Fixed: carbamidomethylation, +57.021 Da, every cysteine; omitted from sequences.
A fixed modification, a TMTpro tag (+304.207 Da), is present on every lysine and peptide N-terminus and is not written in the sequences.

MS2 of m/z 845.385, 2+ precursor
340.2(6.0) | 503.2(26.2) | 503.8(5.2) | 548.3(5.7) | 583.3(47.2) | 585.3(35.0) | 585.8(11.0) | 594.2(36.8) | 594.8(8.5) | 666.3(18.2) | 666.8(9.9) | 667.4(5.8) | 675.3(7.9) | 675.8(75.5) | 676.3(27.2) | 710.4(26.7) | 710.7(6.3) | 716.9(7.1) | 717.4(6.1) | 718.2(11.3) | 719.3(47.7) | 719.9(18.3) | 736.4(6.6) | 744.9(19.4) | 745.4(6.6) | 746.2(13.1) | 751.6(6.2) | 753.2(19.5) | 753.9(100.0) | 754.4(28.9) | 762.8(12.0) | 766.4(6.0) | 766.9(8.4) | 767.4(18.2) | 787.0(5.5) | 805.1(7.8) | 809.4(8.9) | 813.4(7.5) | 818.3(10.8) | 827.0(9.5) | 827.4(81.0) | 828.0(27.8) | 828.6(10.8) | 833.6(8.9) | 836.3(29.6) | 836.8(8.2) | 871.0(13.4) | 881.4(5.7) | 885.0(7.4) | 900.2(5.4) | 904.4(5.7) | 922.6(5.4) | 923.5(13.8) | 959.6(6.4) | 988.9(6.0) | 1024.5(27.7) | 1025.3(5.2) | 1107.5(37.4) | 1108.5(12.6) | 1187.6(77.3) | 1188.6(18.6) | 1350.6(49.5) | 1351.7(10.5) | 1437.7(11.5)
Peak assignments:
y3: 340.2
y4: 503.2
y5: 666.3
y6: 767.4
y7: 881.4
y9: 1107.5
b2: 583.3
b4: 809.4
b5: 923.5
b6: 1024.5
b7: 1187.6
b8: 1350.6
b9: 1437.7
precursor-H2O++: 836.3
y9 13C: 1108.5
b7 13C: 1188.6
b8 13C: 1351.7
Candidates, best first: {"DYPENTYYSSF": "very high, 99%"}
Molecular formula: C72[13C]7H105N13[15N]2O26 | Matched intensity: 34% | Neutral mass: 1688.755 Da

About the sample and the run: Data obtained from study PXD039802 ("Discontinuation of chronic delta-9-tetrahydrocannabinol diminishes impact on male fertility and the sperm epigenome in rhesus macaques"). Organism: Macaca mulatta. Adult male rhesus macaques consumed daily THC edibles with stepwise dose increases, then stopped THC; each animal served as its own control. Seminal fluid was sampled before THC, at moderate and heavy THC doses, and after discontinuation, and compared by TMT quantitative proteomics. The sample: run type: fraction series; material: seminal fluid; mixed conditions: pre-THC, moderate THC, heavy THC and post-discontinuation samples plus pooled reference. The proteins were cleaved with trypsin. Instrument: Orbitrap Fusion. The fragment scans are low resolution (about ±0.5 m/z).